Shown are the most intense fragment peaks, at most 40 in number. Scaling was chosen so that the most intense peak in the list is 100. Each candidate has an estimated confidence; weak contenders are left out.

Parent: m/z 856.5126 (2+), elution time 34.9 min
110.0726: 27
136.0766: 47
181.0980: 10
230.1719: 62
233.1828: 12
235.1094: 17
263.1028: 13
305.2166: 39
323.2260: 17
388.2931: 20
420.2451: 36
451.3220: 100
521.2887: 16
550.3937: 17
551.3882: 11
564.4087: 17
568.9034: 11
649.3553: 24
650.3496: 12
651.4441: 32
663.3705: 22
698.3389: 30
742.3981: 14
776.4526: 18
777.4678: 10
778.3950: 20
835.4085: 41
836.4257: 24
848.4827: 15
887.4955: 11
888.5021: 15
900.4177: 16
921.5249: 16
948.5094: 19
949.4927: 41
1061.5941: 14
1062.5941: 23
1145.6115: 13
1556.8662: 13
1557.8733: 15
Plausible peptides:
#1 [TMTpro]-DTQEGIITVK[TMTpro], probability 0.99
Mass error: +5.5 ppm
Share of listed intensity explained: 40%
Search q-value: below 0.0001
Order not fixed by the main ion series: none
Peak labels: {"305.2166": "cleaved tag", "420.2451": "b1", "451.3220": "y1", "521.2887": "b2", "550.3937": "y2", "649.3553": "b3", "651.4441": "y3", "778.3950": "b4", "835.4085": "b5", "948.5094": "b6", "1061.5941": "b7", "1145.6115": "b8-17"}

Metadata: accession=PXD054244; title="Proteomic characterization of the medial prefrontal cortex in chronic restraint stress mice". Organism(s): Mus musculus. The sample: material: medial prefrontal cortex. The digesting enzyme was trypsin. Instrument: Orbitrap Fusion Lumos.